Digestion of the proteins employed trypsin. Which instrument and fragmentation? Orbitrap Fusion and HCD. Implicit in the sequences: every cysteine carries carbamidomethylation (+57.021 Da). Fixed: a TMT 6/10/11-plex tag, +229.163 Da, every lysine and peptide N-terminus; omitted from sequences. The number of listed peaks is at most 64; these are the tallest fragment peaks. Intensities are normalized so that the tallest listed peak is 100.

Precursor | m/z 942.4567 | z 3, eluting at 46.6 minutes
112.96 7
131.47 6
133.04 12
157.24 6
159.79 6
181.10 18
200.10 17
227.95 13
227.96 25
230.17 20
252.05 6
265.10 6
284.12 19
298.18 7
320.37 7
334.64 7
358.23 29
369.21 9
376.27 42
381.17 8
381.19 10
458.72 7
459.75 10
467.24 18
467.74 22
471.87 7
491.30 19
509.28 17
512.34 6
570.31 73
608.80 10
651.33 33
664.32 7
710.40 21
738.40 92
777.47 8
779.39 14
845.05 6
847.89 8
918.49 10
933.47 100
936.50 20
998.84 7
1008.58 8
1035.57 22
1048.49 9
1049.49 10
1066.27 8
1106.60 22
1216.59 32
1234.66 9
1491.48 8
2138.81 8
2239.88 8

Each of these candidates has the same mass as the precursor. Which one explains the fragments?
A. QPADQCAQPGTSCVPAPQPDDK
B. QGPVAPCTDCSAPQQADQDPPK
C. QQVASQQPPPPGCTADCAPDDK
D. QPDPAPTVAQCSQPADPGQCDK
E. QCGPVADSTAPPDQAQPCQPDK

D, i.e. QPDPAPTVAQCSQPADPGQCDK.

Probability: 99%
Explained peaks: imm(C(cam)) = 133.04 | internal AQ = 200.10 | tag ion = 230.17 | internal DPA = 284.12 | internal PTV = 298.18 | b1 = 358.23 | internal APTV = 369.21 | y1 = 376.27 | internal PDPA = 381.17 | y4-H2O++ = 381.19 | y6-NH3++ = 458.72 | y6++ = 467.24 | y2 = 491.30 | b3 = 570.31 | y9++ = 608.80 | y3 = 651.33 | a5 = 710.40 | b5 = 738.40 | y4 = 779.39 | b7-H2O = 918.49 | y6 = 933.47 | b7 = 936.50 | b8 = 1035.57 | y7 = 1048.49 | y7 isotope = 1049.49 | b9 = 1106.60 | y9 = 1216.59 | b10 = 1234.66